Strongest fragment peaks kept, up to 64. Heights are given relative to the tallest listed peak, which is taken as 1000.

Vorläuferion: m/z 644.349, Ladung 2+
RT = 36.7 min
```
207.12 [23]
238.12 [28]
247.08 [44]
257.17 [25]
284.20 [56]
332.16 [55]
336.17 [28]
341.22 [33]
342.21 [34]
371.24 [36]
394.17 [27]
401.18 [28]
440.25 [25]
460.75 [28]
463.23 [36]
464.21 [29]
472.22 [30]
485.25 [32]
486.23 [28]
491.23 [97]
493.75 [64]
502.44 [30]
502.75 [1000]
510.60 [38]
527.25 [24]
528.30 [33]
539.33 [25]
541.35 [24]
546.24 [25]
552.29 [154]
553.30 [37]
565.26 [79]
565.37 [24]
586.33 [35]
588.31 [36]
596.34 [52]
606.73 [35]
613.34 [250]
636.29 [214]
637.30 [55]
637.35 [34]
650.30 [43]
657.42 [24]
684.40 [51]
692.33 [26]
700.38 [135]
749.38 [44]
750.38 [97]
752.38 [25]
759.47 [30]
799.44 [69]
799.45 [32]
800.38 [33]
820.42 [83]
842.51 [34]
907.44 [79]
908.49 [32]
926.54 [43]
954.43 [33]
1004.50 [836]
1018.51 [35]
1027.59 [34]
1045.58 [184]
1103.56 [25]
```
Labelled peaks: y3-NH3 332.16; internal PSALA 440.25; y4 464.21; y10-H2O²⁺ 493.75; y10²⁺ 502.75; b6 539.33; y11²⁺ 552.29; y5 565.26; y6 636.29; y7 749.38; y8 820.42; y9 907.44; y10 1004.50; y11 1103.56
Candidate peptides:
#1 ALVPSALATN(deam)SSR, probability 95%
Mods: deamidation on N10; Elemental formula: C54H94N16O20; Backbone bonds with an ion: 8 of 12; Source protein: Galectin-3-binding protein (LGALS3BP, A7E3W2); Observed mass: 1286.683 Da

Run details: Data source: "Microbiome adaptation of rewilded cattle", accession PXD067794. Derived from Bos taurus. The protein sample was treated with trypsin for digestion. Acquired on timsTOF Pro.